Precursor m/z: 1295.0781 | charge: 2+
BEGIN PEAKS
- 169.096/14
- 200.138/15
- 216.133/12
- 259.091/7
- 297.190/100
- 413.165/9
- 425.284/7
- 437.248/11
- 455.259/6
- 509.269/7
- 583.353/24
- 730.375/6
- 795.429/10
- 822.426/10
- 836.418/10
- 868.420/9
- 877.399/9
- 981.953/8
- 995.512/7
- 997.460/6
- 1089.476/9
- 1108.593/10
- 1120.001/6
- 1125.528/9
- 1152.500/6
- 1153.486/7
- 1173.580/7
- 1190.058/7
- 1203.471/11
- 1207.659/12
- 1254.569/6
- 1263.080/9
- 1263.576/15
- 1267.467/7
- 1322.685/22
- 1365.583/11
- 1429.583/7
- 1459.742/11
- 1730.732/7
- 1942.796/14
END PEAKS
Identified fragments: 259.091 = y2-H2O, 297.190 = int(KPA), 413.165 = int(PDAE), 425.284 = int(KPAK), 437.248 = b5-H2O, 455.259 = b5, 509.269 = int(PAKPD), 583.353 = b6, 730.375 = b14²⁺, 795.429 = b8, 868.420 = b16²⁺, 995.512 = b10, 997.460 = b18-H2O²⁺, 1108.593 = b11, 1203.471 = y10-CH4SO, 1207.659 = b12, 1263.080 = precursor-CH4SO²⁺, 1263.576 = precursor-CH4SO²⁺ M+1, 1267.467 = y10, 1322.685 = b13, 1459.742 = b14, 1730.732 = y15-CH4SO, 1942.796 = y17-CH4SO
Rank 1: ASKPAKPDAEIVDHM(ox)EFETAEEE (90%)
Cleavages seen: 9 of 22
Precursor neutral mass: 2588.142 Da
Residues whose order the peaks leave open: A1-A5, P7-D8, A9-E10, M15-E16, F17-E23

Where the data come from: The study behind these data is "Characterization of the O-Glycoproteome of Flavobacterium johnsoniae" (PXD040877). Source species: Flavobacterium johnsoniae UW101. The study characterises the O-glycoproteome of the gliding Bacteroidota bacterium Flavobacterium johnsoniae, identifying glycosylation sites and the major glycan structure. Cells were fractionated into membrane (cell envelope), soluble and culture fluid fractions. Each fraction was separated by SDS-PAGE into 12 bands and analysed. Sample conditions: strain: UW101; material: soluble fraction; extract: SDS-PAGE gel bands, trypsin digest. Digestion was done with trypsin. The peptides were measured on Orbitrap Fusion Lumos.